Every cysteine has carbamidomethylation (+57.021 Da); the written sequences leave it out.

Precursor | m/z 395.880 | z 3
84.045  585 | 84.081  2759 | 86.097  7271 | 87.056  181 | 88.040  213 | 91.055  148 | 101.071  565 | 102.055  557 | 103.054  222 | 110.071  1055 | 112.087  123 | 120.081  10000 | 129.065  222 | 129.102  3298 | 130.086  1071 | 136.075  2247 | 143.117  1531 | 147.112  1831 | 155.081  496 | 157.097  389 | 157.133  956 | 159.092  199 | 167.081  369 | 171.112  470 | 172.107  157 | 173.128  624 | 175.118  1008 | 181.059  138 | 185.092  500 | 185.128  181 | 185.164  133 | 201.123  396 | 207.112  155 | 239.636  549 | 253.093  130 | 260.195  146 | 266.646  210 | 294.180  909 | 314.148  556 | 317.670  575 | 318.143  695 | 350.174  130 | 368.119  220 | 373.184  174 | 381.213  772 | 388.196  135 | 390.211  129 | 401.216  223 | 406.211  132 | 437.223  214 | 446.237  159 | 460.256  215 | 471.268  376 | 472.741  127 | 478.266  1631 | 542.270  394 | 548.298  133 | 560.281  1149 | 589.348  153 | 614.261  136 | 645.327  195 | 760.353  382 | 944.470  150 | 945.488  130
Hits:
- AGIALDDHFVK (0.98)
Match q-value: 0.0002
Protein match: Glyceraldehyde-3-phosphate dehydrogenase (PANT1444_LOCUS2241, A0A7S0E1T7)
Location: 297-307
Taxon: Phaeocystis antarctica
Fragment ions: 147.112 = y1, 645.327 = y5, 760.353 = y6, 437.223 = y7^2+, 944.470 = y8, 472.741 = y8^2+, 129.065 = b2, 129.102 = y1-H2O, 130.086 = y1-NH3, 388.196 = b8-H2O^2+, 101.071 = a2, 143.117 = internal GI-CO, 157.133 = internal IA-CO, 171.112 = internal GI, 185.128 = internal IA, 253.093 = internal DH, 368.119 = internal DDH, 84.081 = imm. K-NH3, 86.097 = imm. L/I, 88.040 = imm. D, 110.071 = imm. H, 120.081 = imm. F

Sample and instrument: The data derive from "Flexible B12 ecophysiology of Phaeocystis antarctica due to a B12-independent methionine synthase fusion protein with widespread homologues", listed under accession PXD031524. This sample is of Phaeocystis antarctica origin. Digestion of the proteins employed trypsin. MS instrument: Q Exactive.